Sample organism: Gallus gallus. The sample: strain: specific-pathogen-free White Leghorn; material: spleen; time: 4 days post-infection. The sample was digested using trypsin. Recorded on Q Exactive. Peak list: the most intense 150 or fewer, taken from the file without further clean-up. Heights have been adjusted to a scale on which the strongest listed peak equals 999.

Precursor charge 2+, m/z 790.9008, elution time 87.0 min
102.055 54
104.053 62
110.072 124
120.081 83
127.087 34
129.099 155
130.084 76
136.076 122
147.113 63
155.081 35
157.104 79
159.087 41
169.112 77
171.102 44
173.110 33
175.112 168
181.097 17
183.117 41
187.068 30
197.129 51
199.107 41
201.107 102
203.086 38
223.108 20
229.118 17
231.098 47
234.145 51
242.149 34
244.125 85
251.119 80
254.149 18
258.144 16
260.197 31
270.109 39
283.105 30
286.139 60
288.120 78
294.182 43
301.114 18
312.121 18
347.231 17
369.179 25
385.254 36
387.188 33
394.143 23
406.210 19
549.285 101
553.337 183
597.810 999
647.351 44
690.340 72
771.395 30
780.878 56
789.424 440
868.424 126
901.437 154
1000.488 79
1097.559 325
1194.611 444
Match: VGETPPVC(+45.99)AQPAPLR - 0.99
Molecular formula: C68H113N19O20S2; Precursor mass error: +1.3 ppm; Explained intensity: 47%; Species: Gallus gallus; Measured neutral mass: 1579.787 Da; Stretches of unproven order: V1-E3, P6-V7, C8-A12, P13-R15
Annotated peaks: 102.055 Imm-E, 181.097 int(TP-H2O), 197.129 int(PV), 199.107 int(TP), 231.098 int(ET), 258.144 a3, 270.109 int(GET-H2O), 286.139 b3, 288.120 int(GET), 294.182 int(PPV), 369.179 b4-H2O, 385.254 y3, 387.188 b4, 549.285 y10++, 597.810 y11++, 901.437 y8, 1097.559 y10, 1194.611 y11